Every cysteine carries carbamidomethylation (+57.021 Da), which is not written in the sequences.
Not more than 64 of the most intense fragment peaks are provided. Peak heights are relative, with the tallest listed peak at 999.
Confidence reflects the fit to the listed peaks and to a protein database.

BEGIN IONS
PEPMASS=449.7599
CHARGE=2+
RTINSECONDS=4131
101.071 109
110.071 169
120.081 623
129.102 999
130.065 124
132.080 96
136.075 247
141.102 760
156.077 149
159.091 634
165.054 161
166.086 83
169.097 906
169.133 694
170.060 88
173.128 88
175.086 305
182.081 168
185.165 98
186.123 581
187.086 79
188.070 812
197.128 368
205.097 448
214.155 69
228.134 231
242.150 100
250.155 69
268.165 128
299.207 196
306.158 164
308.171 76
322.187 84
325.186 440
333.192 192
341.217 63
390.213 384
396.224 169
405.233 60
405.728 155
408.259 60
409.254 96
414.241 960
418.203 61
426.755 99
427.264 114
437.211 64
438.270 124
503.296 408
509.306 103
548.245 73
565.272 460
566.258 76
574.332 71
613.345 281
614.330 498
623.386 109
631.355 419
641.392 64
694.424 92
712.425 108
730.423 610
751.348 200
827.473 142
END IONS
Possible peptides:
* APVQLGKW (near certain)
Modified residues: none; Molecular formula: C43H67N11O10; Cleavages seen: 7 of 7; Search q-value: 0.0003; Protein: Cytoplasmic dynein 1 heavy chain 1 (DYNC1H1, Q14204); Protein positions: 2651-2658; Protein's organism: Homo sapiens; Order taken from the database: none
Fragment annotation: {"101.071": "imm Q", "141.102": "a(2)", "159.091": "imm W", "169.097": "b(2)", "169.133": "PV-CO internal", "186.123": "GK internal", "187.086": "y(1)-H2O", "197.128": "PV internal", "205.097": "y(1)", "214.155": "QL-CO internal", "228.134": "VQ internal", "242.150": "QL internal", "250.155": "b(3)-H2O", "268.165": "b(3)", "299.207": "LGK internal", "325.186": "PVQ internal", "333.192": "y(2)", "341.217": "VQL internal", "390.213": "y(3)", "396.224": "b(4)", "405.728": "y(7)-NH3++", "414.241": "y(7)++", "427.264": "QLGK internal", "438.270": "PVQL internal", "503.296": "y(4)", "509.306": "b(5)", "614.330": "y(5)-NH3", "623.386": "PVQLGK internal", "631.355": "y(5)", "694.424": "b(7)", "730.423": "y(6)", "827.473": "y(7)"}

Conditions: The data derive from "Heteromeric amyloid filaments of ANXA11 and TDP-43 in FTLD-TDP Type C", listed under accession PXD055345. The sample was taken from Homo sapiens. The sample: material: prefrontal cortex, sarkosyl-insoluble filament extract; clinical group: FTLD-TDP type C; extract: sarkosyl-insoluble, chymotrypsin digest; fraction: 1. Digestion of the proteins employed chymotrypsin. Instrument: Q Exactive Plus; fragmentation: HCD.